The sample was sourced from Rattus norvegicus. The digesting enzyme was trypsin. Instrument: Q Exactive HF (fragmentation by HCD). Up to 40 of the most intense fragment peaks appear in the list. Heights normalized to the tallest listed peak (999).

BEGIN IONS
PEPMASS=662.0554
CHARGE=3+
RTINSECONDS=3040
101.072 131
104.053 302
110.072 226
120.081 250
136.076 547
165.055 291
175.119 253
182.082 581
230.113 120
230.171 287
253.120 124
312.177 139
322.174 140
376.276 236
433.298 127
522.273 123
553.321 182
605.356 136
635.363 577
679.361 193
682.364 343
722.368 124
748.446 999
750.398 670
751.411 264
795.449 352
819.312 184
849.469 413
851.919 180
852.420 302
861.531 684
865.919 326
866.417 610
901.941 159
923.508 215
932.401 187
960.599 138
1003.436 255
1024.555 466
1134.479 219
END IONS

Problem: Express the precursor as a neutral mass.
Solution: Evaluating 3 × (m/z − 1.00728) gives 1983.144 Da.

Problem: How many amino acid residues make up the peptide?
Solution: Length: 14 residues.

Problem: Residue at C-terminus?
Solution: R (arginine).

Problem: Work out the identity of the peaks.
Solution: y1 +R = 175.12; y2 +H = 312.18; y4 +QL = 553.32; y5 +E = 682.36; y6 +L = 795.45; y7 +Q = 923.51; y8 +T = 1024.56; b2 +[TMT6plex]-EY = 522.27; b3 +L = 635.36; b4 +I = 748.45; b5 +L = 861.53; b6 +V = 960.60; int. TQ = 230.11; imm Q = 101.07; imm H = 110.07; imm Y = 136.08; tag ion = 230.17

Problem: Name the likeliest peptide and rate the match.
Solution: [TMT6plex]-EYLILVTQLEQLHR
Match confidence: almost certain

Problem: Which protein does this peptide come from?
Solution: Gamma-tubulin complex component (Tubgcp2, A6HXD6), residues 302 to 315 (not unique: other genes encoding it, 1).

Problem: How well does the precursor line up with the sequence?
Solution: Computed m/z 662.0525, giving +4.4 ppm error.

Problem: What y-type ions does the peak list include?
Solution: y1, y2, y4, y5, y6, y7 and y8.